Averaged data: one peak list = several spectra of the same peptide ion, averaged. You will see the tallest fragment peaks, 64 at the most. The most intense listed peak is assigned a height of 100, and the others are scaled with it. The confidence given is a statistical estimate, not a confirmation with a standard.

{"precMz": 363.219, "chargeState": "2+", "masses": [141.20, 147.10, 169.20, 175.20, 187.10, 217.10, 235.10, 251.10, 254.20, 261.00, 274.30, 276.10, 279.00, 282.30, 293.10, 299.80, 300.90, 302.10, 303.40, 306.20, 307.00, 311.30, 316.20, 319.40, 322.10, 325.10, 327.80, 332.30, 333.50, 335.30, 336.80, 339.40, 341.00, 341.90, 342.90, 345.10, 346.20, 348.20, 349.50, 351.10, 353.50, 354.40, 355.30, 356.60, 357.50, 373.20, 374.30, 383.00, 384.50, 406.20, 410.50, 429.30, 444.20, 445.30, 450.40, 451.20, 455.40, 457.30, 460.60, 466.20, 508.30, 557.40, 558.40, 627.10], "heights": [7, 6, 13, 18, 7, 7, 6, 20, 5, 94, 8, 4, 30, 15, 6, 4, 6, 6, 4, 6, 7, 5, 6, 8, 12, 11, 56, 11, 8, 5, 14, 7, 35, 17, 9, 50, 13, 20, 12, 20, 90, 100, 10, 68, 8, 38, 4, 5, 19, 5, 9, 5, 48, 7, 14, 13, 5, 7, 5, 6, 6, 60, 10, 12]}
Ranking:
* APIAPTR (prob. 99%)
Chemical formula: C32H56N10O9 | Monoisotopic mass: 724.4232 Da | From protein: UBX domain-containing protein 2 (ubx2, O14048) | Protein's organism: Schizosaccharomyces pombe | Order taken from the database: none
Annotation:
354.40 → precursor-H2O(2+)
557.40 → y5
327.80 → y6(2+)
444.20 → y4
373.20 → y3
175.20 → y1
282.30 → b3
450.40 → b5
169.20 → b2
558.40 → y5 isotope
141.20 → a2
445.30 → y4 isotope
335.30 → b4-H2O
254.20 → a3
374.30 → y3 isotope

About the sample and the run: Sample: Schizosaccharomyces pombe. These are CID spectra. Fragments were measured at unit resolution, so match them within 0.5 m/z.